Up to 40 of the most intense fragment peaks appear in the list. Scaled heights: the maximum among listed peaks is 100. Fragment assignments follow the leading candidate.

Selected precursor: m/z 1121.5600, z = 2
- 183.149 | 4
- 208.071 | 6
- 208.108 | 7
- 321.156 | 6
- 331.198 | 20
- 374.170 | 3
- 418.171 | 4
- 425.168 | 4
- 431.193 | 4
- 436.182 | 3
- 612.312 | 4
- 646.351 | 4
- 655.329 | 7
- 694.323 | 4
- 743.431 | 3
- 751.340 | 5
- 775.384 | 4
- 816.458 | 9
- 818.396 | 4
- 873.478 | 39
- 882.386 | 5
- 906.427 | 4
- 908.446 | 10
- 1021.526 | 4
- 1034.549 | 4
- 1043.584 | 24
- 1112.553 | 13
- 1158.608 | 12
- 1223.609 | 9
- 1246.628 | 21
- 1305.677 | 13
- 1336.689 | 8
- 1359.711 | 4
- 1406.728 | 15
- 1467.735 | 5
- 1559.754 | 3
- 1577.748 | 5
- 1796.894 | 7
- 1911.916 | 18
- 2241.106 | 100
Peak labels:
m/z 208.108: b2-H2O
m/z 331.198: y3
m/z 431.193: DIMA internal
m/z 436.182: b5-NH3
m/z 775.384: y7
m/z 906.427: y8
m/z 908.446: b10
m/z 1021.526: b11
m/z 1112.553: precursor-H2O++
m/z 1223.609: b13
m/z 1336.689: b14
m/z 1467.735: b15
m/z 1559.754: y15-H2O
m/z 1577.748: y15
m/z 1796.894: b18
m/z 1911.916: b19
Matches:
- QPGS[Dehydrated]TIVAGDIMAIMTLDDPSK 20%
- QPGST[Dehydrated]IVAGDIMAIMTLDDPSK 20%
Measured neutral mass: 2241.105 Da

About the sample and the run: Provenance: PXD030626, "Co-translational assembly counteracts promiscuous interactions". Organism of origin: Saccharomyces cerevisiae. Strep-Tactin affinity pull-down eluates reduced (TCEP), alkylated (IAA), S-trap tryptic digestion, OASIS desalting; nano-LC C18 (50 cm) 90 min gradient, data-dependent HCD on Orbitrap Fusion Lumos. Sample conditions: material: affinity pull-down eluate. The protein sample was treated with trypsin for digestion. The data come from Orbitrap Fusion Lumos. Fragment peaks have been charge-reduced to 1+ wherever their charge could be determined.